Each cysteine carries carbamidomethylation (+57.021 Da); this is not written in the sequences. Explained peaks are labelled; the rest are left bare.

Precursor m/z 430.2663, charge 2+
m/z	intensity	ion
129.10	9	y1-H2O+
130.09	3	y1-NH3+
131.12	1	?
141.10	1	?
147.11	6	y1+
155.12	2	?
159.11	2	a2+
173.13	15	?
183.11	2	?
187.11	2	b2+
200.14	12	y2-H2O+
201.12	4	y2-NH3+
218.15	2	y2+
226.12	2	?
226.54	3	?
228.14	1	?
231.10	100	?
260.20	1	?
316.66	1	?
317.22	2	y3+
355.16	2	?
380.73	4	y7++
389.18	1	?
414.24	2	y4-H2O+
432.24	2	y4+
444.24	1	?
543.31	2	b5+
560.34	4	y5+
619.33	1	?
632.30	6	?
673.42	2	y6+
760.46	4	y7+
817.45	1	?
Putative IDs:
- VSIKDVAK (prob. 99%)
Mods: none | Formula: C38H70N10O12 | Error: +0.7 ppm | Matched intensity: 30% | Protein match: Transcriptional regulator (Ferpe_0153, H9U9W3) | Taxon: Fervidobacterium pennivorans | Observed mass: 858.518 Da | Order not shown by the fragments: none

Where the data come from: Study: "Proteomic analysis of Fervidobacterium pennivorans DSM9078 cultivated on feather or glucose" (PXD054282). Taxonomy: Fervidobacterium pennivorans DSM 9078. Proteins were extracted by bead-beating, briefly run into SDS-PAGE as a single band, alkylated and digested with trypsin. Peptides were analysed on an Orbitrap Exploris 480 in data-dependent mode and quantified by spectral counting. Conditions of this sample: strain: DSM 9078; genome: CP003260. Peptides were generated by digestion with trypsin. Instrument used: Orbitrap Exploris 480.